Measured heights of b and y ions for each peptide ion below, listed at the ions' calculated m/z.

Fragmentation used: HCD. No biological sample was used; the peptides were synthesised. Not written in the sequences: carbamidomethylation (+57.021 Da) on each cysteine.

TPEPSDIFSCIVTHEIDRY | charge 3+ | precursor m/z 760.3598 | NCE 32
Mz: 182.081 RelativeIntensity: 7 assignment: y1
Mz: 199.108 RelativeIntensity: 100 assignment: b2
Mz: 328.150 RelativeIntensity: 62 assignment: b3
Mz: 338.182 RelativeIntensity: 28 assignment: y2
Mz: 416.701 RelativeIntensity: 18 assignment: y6++
Mz: 425.203 RelativeIntensity: 2 assignment: b4
Mz: 453.209 RelativeIntensity: 9 assignment: y3
Mz: 467.225 RelativeIntensity: 17 assignment: y7++
Mz: 512.235 RelativeIntensity: 2 assignment: b5
Mz: 516.759 RelativeIntensity: 10 assignment: y8++
Mz: 566.293 RelativeIntensity: 16 assignment: y4
Mz: 573.301 RelativeIntensity: 4 assignment: y9++
Mz: 627.262 RelativeIntensity: 5 assignment: b6
Mz: 653.316 RelativeIntensity: 8 assignment: y10++
Mz: 695.336 RelativeIntensity: 23 assignment: y5
Mz: 696.832 RelativeIntensity: 21 assignment: y11++
Mz: 740.346 RelativeIntensity: 9 assignment: b7
Mz: 770.367 RelativeIntensity: 39 assignment: y12++
Mz: 826.909 RelativeIntensity: 16 assignment: y13++
Mz: 832.395 RelativeIntensity: 27 assignment: y6
Mz: 884.422 RelativeIntensity: 9 assignment: y14++
Mz: 887.415 RelativeIntensity: 3 assignment: b8
Mz: 927.938 RelativeIntensity: 14 assignment: y15++
Mz: 933.442 RelativeIntensity: 40 assignment: y7
Mz: 971.449 RelativeIntensity: 2 assignment: b17++
Mz: 974.447 RelativeIntensity: 2 assignment: b9
Mz: 976.465 RelativeIntensity: 98 assignment: y16++
Mz: 1032.511 RelativeIntensity: 34 assignment: y8
Mz: 1040.986 RelativeIntensity: 12 assignment: y17++
Mz: 1089.512 RelativeIntensity: 2 assignment: y18++
Mz: 1134.477 RelativeIntensity: 4 assignment: b10
Mz: 1145.595 RelativeIntensity: 6 assignment: y9
Mz: 1247.561 RelativeIntensity: 2 assignment: b11
Mz: 1305.626 RelativeIntensity: 6 assignment: y10
Mz: 1392.658 RelativeIntensity: 10 assignment: y11
Mz: 1539.726 RelativeIntensity: 6 assignment: y12

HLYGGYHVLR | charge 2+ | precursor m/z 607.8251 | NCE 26
Mz: 175.119 RelativeIntensity: 5 assignment: y1
Mz: 251.150 RelativeIntensity: 92 assignment: b2
Mz: 288.203 RelativeIntensity: 2 assignment: y2
Mz: 387.271 RelativeIntensity: 1 assignment: y3
Mz: 414.214 RelativeIntensity: 10 assignment: b3
Mz: 471.235 RelativeIntensity: 2 assignment: b4
Mz: 482.754 RelativeIntensity: 2 assignment: y8++
Mz: 524.330 RelativeIntensity: 2 assignment: y4
Mz: 539.296 RelativeIntensity: 10 assignment: y9++
Mz: 687.394 RelativeIntensity: 1 assignment: y5
Mz: 744.415 RelativeIntensity: 3 assignment: y6
Mz: 801.437 RelativeIntensity: 22 assignment: y7
Mz: 927.447 RelativeIntensity: 1 assignment: b8
Mz: 964.500 RelativeIntensity: 100 assignment: y8
Mz: 1040.531 RelativeIntensity: 2 assignment: b9
Mz: 1077.584 RelativeIntensity: 19 assignment: y9

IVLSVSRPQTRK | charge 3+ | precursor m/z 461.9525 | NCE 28
Mz: 213.160 RelativeIntensity: 13 assignment: b2
Mz: 436.757 RelativeIntensity: 3 assignment: y7++
Mz: 486.291 RelativeIntensity: 4 assignment: y8++
Mz: 529.807 RelativeIntensity: 24 assignment: y9++
Mz: 586.349 RelativeIntensity: 100 assignment: y10++
Mz: 635.883 RelativeIntensity: 15 assignment: y11++

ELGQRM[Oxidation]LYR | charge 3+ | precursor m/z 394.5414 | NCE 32
Mz: 175.119 RelativeIntensity: 50 assignment: y1
Mz: 243.134 RelativeIntensity: 4 assignment: b2
Mz: 338.182 RelativeIntensity: 39 assignment: y2
Mz: 377.705 RelativeIntensity: 21 assignment: y5++
Mz: 441.734 RelativeIntensity: 11 assignment: y6++
Mz: 451.266 RelativeIntensity: 25 assignment: y3
Mz: 470.245 RelativeIntensity: 100 assignment: y7++
Mz: 526.787 RelativeIntensity: 7 assignment: y8++
Mz: 598.302 RelativeIntensity: 4 assignment: y4

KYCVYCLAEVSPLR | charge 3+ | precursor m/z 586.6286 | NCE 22
Mz: 193.132 RelativeIntensity: 6 assignment: y3++
Mz: 236.648 RelativeIntensity: 3 assignment: y4++
Mz: 286.182 RelativeIntensity: 4 assignment: y5++
Mz: 288.203 RelativeIntensity: 2 assignment: y2
Mz: 350.703 RelativeIntensity: 6 assignment: y6++
Mz: 357.668 RelativeIntensity: 3 assignment: b5++
Mz: 385.256 RelativeIntensity: 33 assignment: y3
Mz: 386.222 RelativeIntensity: 5 assignment: y7++
Mz: 437.683 RelativeIntensity: 36 assignment: b6++
Mz: 472.288 RelativeIntensity: 93 assignment: y4
Mz: 494.225 RelativeIntensity: 27 assignment: b7++
Mz: 522.779 RelativeIntensity: 3 assignment: y9++
Mz: 529.744 RelativeIntensity: 24 assignment: b8++
Mz: 551.265 RelativeIntensity: 15 assignment: b4
Mz: 571.356 RelativeIntensity: 79 assignment: y5
Mz: 594.265 RelativeIntensity: 22 assignment: b9++
Mz: 643.799 RelativeIntensity: 3 assignment: b10++
Mz: 687.315 RelativeIntensity: 7 assignment: b11++
Mz: 700.399 RelativeIntensity: 100 assignment: y6
Mz: 714.328 RelativeIntensity: 22 assignment: b5
Mz: 771.436 RelativeIntensity: 51 assignment: y7
Mz: 874.359 RelativeIntensity: 50 assignment: b6
Mz: 884.520 RelativeIntensity: 14 assignment: y8
Mz: 987.443 RelativeIntensity: 46 assignment: b7
Mz: 1044.551 RelativeIntensity: 3 assignment: y9
Mz: 1058.480 RelativeIntensity: 24 assignment: b8
Mz: 1187.522 RelativeIntensity: 29 assignment: b9

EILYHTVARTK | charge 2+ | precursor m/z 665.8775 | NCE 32
Mz: 147.113 RelativeIntensity: 3 assignment: y1
Mz: 243.134 RelativeIntensity: 81 assignment: b2
Mz: 248.160 RelativeIntensity: 4 assignment: y2
Mz: 338.211 RelativeIntensity: 12 assignment: y6++
Mz: 356.218 RelativeIntensity: 40 assignment: b3
Mz: 404.262 RelativeIntensity: 8 assignment: y3
Mz: 406.741 RelativeIntensity: 48 assignment: y7++
Mz: 475.299 RelativeIntensity: 18 assignment: y4
Mz: 488.272 RelativeIntensity: 33 assignment: y8++
Mz: 519.281 RelativeIntensity: 4 assignment: b4
Mz: 542.301 RelativeIntensity: 6 assignment: b9++
Mz: 544.814 RelativeIntensity: 41 assignment: y9++
Mz: 574.367 RelativeIntensity: 30 assignment: y5
Mz: 592.825 RelativeIntensity: 15 assignment: b10++
Mz: 601.356 RelativeIntensity: 9 assignment: y10++
Mz: 656.340 RelativeIntensity: 9 assignment: b5
Mz: 675.415 RelativeIntensity: 100 assignment: y6
Mz: 757.388 RelativeIntensity: 5 assignment: b6
Mz: 812.474 RelativeIntensity: 97 assignment: y7
Mz: 927.493 RelativeIntensity: 1 assignment: b8
Mz: 975.537 RelativeIntensity: 51 assignment: y8
Mz: 1083.595 RelativeIntensity: 1 assignment: b9
Mz: 1088.621 RelativeIntensity: 23 assignment: y9

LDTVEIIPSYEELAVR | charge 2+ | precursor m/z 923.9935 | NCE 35
Mz: 175.119 RelativeIntensity: 10 assignment: y1
Mz: 229.118 RelativeIntensity: 21 assignment: b2
Mz: 274.187 RelativeIntensity: 2 assignment: y2
Mz: 330.166 RelativeIntensity: 31 assignment: b3
Mz: 345.224 RelativeIntensity: 3 assignment: y3
Mz: 429.234 RelativeIntensity: 5 assignment: b4
Mz: 458.309 RelativeIntensity: 8 assignment: y4
Mz: 532.275 RelativeIntensity: 2 assignment: y9++
Mz: 558.277 RelativeIntensity: 18 assignment: b5
Mz: 587.351 RelativeIntensity: 6 assignment: y5
Mz: 671.361 RelativeIntensity: 6 assignment: b6
Mz: 716.394 RelativeIntensity: 2 assignment: y6
Mz: 879.457 RelativeIntensity: 2 assignment: y7
Mz: 966.489 RelativeIntensity: 4 assignment: y8
Mz: 1063.542 RelativeIntensity: 100 assignment: y9
Mz: 1176.626 RelativeIntensity: 25 assignment: y10
Mz: 1289.710 RelativeIntensity: 13 assignment: y11
Mz: 1418.753 RelativeIntensity: 14 assignment: y12
Mz: 1517.821 RelativeIntensity: 2 assignment: y13

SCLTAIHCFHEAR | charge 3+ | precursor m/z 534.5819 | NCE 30
Mz: 175.119 RelativeIntensity: 17 assignment: y1
Mz: 246.156 RelativeIntensity: 18 assignment: y2
Mz: 248.070 RelativeIntensity: 61 assignment: b2
Mz: 330.167 RelativeIntensity: 2 assignment: y5++
Mz: 361.154 RelativeIntensity: 2 assignment: b3
Mz: 375.199 RelativeIntensity: 5 assignment: y3
Mz: 410.182 RelativeIntensity: 3 assignment: y6++
Mz: 478.711 RelativeIntensity: 52 assignment: y7++
Mz: 512.258 RelativeIntensity: 10 assignment: y4
Mz: 570.772 RelativeIntensity: 34 assignment: y9++
Mz: 621.296 RelativeIntensity: 98 assignment: y10++
Mz: 659.326 RelativeIntensity: 16 assignment: y5
Mz: 677.838 RelativeIntensity: 100 assignment: y11++
Mz: 757.853 RelativeIntensity: 2 assignment: y12++
Mz: 819.357 RelativeIntensity: 39 assignment: y6
Mz: 956.416 RelativeIntensity: 34 assignment: y7
Mz: 1069.500 RelativeIntensity: 2 assignment: y8

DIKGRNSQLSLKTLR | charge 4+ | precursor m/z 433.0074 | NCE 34
Mz: 175.119 RelativeIntensity: 33 assignment: y1
Mz: 195.129 RelativeIntensity: 1 assignment: y3++
Mz: 229.118 RelativeIntensity: 7 assignment: b2
Mz: 259.176 RelativeIntensity: 6 assignment: y4++
Mz: 288.203 RelativeIntensity: 13 assignment: y2
Mz: 315.719 RelativeIntensity: 5 assignment: y5++
Mz: 338.189 RelativeIntensity: 1 assignment: b9+++
Mz: 359.235 RelativeIntensity: 7 assignment: y6++
Mz: 386.209 RelativeIntensity: 1 assignment: b7++
Mz: 389.251 RelativeIntensity: 57 assignment: y3
Mz: 415.777 RelativeIntensity: 3 assignment: y7++
Mz: 450.238 RelativeIntensity: 11 assignment: b8++
Mz: 458.272 RelativeIntensity: 41 assignment: y12+++
Mz: 500.970 RelativeIntensity: 100 assignment: y13+++
Mz: 506.780 RelativeIntensity: 5 assignment: b9++
Mz: 517.346 RelativeIntensity: 34 assignment: y4
Mz: 523.322 RelativeIntensity: 1 assignment: y9++
Mz: 538.665 RelativeIntensity: 4 assignment: y14+++
Mz: 550.296 RelativeIntensity: 5 assignment: b10++
Mz: 570.336 RelativeIntensity: 5 assignment: b5
Mz: 630.430 RelativeIntensity: 11 assignment: y5
Mz: 686.905 RelativeIntensity: 5 assignment: y12++
Mz: 717.462 RelativeIntensity: 12 assignment: y6
Mz: 750.952 RelativeIntensity: 1 assignment: y13++
Mz: 830.546 RelativeIntensity: 2 assignment: y7

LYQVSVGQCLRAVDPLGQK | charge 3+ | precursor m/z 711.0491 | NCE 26
Mz: 147.113 RelativeIntensity: 2 assignment: y1
Mz: 277.155 RelativeIntensity: 21 assignment: b2
Mz: 332.193 RelativeIntensity: 3 assignment: y3
Mz: 405.213 RelativeIntensity: 41 assignment: b3
Mz: 492.285 RelativeIntensity: 2 assignment: y9++
Mz: 504.282 RelativeIntensity: 9 assignment: b4
Mz: 542.330 RelativeIntensity: 34 assignment: y5
Mz: 591.314 RelativeIntensity: 3 assignment: b5
Mz: 628.843 RelativeIntensity: 4 assignment: y11++
Mz: 657.357 RelativeIntensity: 4 assignment: y6
Mz: 692.872 RelativeIntensity: 6 assignment: y12++
Mz: 721.383 RelativeIntensity: 54 assignment: y13++
Mz: 770.917 RelativeIntensity: 26 assignment: y14++
Mz: 814.433 RelativeIntensity: 100 assignment: y15++
Mz: 863.967 RelativeIntensity: 71 assignment: y16++
Mz: 927.996 RelativeIntensity: 50 assignment: y17++
Mz: 928.988 RelativeIntensity: 29 assignment: b17++
Mz: 1009.528 RelativeIntensity: 6 assignment: y18++

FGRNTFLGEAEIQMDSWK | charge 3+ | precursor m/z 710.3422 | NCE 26
Mz: 147.113 RelativeIntensity: 10 assignment: y1
Mz: 333.192 RelativeIntensity: 9 assignment: y2
Mz: 362.182 RelativeIntensity: 3 assignment: b6++
Mz: 397.679 RelativeIntensity: 11 assignment: y6++
Mz: 418.724 RelativeIntensity: 10 assignment: b7++
Mz: 420.224 RelativeIntensity: 16 assignment: y3
Mz: 447.235 RelativeIntensity: 3 assignment: b8++
Mz: 454.221 RelativeIntensity: 23 assignment: y7++
Mz: 511.756 RelativeIntensity: 47 assignment: b9++
Mz: 535.251 RelativeIntensity: 28 assignment: y4
Mz: 547.275 RelativeIntensity: 43 assignment: b10++
Mz: 554.261 RelativeIntensity: 9 assignment: y9++
Mz: 576.289 RelativeIntensity: 10 assignment: b5
Mz: 611.796 RelativeIntensity: 69 assignment: b11++
Mz: 666.292 RelativeIntensity: 65 assignment: y5
Mz: 668.338 RelativeIntensity: 12 assignment: b12++
Mz: 723.357 RelativeIntensity: 43 assignment: b6
Mz: 732.367 RelativeIntensity: 9 assignment: b13++
Mz: 794.350 RelativeIntensity: 100 assignment: y6
Mz: 836.441 RelativeIntensity: 57 assignment: b7
Mz: 893.463 RelativeIntensity: 25 assignment: b8
Mz: 907.434 RelativeIntensity: 82 assignment: y7
Mz: 1022.505 RelativeIntensity: 39 assignment: b9
Mz: 1036.477 RelativeIntensity: 57 assignment: y8
Mz: 1093.542 RelativeIntensity: 20 assignment: b10
Mz: 1107.514 RelativeIntensity: 34 assignment: y9
Mz: 1222.585 RelativeIntensity: 34 assignment: b11
Mz: 1236.557 RelativeIntensity: 4 assignment: y10
Mz: 1293.578 RelativeIntensity: 24 assignment: y11
Mz: 1335.669 RelativeIntensity: 4 assignment: b12
Mz: 1406.662 RelativeIntensity: 3 assignment: y12

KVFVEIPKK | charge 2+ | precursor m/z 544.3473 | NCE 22
Mz: 147.113 RelativeIntensity: 29 assignment: y1
Mz: 228.171 RelativeIntensity: 34 assignment: b2
Mz: 275.208 RelativeIntensity: 2 assignment: y2
Mz: 372.261 RelativeIntensity: 28 assignment: y3
Mz: 375.239 RelativeIntensity: 7 assignment: b3
Mz: 430.766 RelativeIntensity: 2 assignment: y7++
Mz: 471.295 RelativeIntensity: 2 assignment: b8++
Mz: 474.307 RelativeIntensity: 9 assignment: b4
Mz: 480.300 RelativeIntensity: 18 assignment: y8++
Mz: 485.345 RelativeIntensity: 19 assignment: y4
Mz: 603.350 RelativeIntensity: 16 assignment: b5
Mz: 614.387 RelativeIntensity: 13 assignment: y5
Mz: 713.456 RelativeIntensity: 18 assignment: y6
Mz: 716.434 RelativeIntensity: 33 assignment: b6
Mz: 813.487 RelativeIntensity: 3 assignment: b7
Mz: 860.524 RelativeIntensity: 100 assignment: y7
Mz: 941.582 RelativeIntensity: 26 assignment: b8
Mz: 959.592 RelativeIntensity: 63 assignment: y8